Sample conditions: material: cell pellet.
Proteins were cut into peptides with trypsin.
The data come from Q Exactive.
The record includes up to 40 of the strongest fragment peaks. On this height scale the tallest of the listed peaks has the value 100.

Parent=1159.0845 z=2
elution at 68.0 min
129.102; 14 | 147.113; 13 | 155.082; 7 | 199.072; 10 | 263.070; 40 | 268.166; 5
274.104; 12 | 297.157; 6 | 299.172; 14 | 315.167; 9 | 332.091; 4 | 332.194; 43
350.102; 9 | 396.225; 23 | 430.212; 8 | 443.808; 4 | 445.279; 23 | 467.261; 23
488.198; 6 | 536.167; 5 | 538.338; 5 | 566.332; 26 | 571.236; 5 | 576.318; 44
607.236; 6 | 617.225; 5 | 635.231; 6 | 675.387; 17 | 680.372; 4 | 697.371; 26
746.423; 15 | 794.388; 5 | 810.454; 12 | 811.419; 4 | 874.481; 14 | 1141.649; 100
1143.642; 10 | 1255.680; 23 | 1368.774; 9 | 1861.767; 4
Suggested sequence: M(ox)DSEGVNSLLNPGIQAVMIGQK
Confidence: 0.99
Also possible: none close
Calculated mass: 2316.1454 Da
Mass error: +3.9 ppm
Matched intensity: 86%
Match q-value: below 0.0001
From protein: Multiple sugar transport system substrate-binding protein (HMPREF9195_01391, A0AA87NRL8)
Measured neutral mass: 2316.154 Da
Residues whose order the peaks leave open: M1-D2, E4-G5, N7-L9, P12-I14, G20-Q21
Labelled peaks:
129.102 y1-H2O
147.113 y1
155.082 internal-PG
199.072 b2-CH4SO
263.070 b2
268.166 internal-PGI
274.104 internal-SEG
299.172 internal-GIQ
315.167 y3-NH3
332.091 b3-H2O
332.194 y3
350.102 b3
396.225 internal-PGIQ
430.212 internal-QAVM
445.279 y4
467.261 internal-PGIQA
536.167 b5
566.332 internal-PGIQAV
571.236 b6-CH4SO
576.318 y5
607.236 a6
617.225 b6-H2O
635.231 b6
675.387 y6
746.423 y7
874.481 y8
1141.649 y11
1255.680 y12
1368.774 y13